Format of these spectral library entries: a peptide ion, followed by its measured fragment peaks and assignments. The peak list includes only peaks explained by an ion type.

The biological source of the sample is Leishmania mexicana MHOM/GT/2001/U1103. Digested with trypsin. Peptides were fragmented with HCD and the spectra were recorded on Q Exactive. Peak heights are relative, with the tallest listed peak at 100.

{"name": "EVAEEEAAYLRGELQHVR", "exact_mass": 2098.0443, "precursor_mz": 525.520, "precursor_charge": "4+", "productMz": [201.09, 201.12, 211.11, 229.12, 231.10, 237.13, 241.08, 257.16, 259.09, 274.19, 282.15, 312.12, 330.13, 411.25, 489.27, 539.30, 554.32, 635.85, 652.39, 671.37, 706.89, 762.41, 771.41, 827.43, 835.93, 838.45, 977.53, 1090.61], "rel_int": [50, 100, 11, 16, 20, 13, 37, 9, 18, 18, 11, 23, 11, 28, 9, 16, 27, 45, 18, 54, 53, 13, 35, 8, 32, 33, 12, 9], "annotation": ["int AE", "a2", "b2-18", "b2", "int EE-28", "int HV", "int EE-18", "y2-17", "int EE", "y2", "b3-18", "int AEE-18", "int AEE", "y3", "y8-17(2+)", "y4", "y9(2+)", "y10(2+)", "y5", "y11(2+)", "y12(2+)", "y13-18(2+)", "y13(2+)", "y14-17(2+)", "y14(2+)", "y7", "y8-17", "y9-17"]}
ID confidence: 99%